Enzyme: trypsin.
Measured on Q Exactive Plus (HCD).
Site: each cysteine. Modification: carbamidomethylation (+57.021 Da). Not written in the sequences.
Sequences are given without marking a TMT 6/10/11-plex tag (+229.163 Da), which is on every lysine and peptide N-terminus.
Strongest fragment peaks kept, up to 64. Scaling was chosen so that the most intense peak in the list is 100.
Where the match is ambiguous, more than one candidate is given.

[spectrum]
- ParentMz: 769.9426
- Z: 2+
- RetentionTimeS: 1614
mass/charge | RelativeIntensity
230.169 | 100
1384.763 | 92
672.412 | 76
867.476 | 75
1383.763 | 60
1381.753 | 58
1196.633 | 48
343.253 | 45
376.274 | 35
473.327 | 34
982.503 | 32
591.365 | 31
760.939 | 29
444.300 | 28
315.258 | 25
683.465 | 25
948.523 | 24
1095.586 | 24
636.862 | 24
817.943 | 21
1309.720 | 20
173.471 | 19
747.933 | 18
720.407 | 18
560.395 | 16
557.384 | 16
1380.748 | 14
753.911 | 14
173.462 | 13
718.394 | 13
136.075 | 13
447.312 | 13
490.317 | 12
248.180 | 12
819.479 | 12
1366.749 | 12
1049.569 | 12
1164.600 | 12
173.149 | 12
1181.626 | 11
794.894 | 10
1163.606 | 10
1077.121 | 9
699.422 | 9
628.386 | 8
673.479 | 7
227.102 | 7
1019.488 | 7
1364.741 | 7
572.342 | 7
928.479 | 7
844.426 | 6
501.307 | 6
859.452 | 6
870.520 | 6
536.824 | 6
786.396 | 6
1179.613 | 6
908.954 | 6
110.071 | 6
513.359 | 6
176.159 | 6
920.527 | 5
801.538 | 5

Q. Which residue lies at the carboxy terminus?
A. Lysine, symbol K.

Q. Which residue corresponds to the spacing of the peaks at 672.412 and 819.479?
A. It works out to 147.067, which fits phenylalanine (F) (residue mass 147.068).

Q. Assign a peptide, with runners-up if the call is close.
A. LTLDFETNK, 99%

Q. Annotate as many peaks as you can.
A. 230.169 -> whole tag, 672.412 -> b4+, 867.476 -> y5+, 1196.633 -> y8+, 343.253 -> b1+, 376.274 -> y1+, 982.503 -> y6+, 591.365 -> y3+, 760.939 -> parent-H2O++, 444.300 -> b2+, 315.258 -> a1+, 948.523 -> b6+, 1095.586 -> y7+, 720.407 -> y4+, 557.384 -> b3+, 490.317 -> y2+, 819.479 -> b5+, 1049.569 -> b7+, 1164.600 -> b8+ isotope, 1163.606 -> b8+, 1179.613 -> y8-NH3+, 920.527 -> a6+

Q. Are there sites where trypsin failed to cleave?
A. There are none.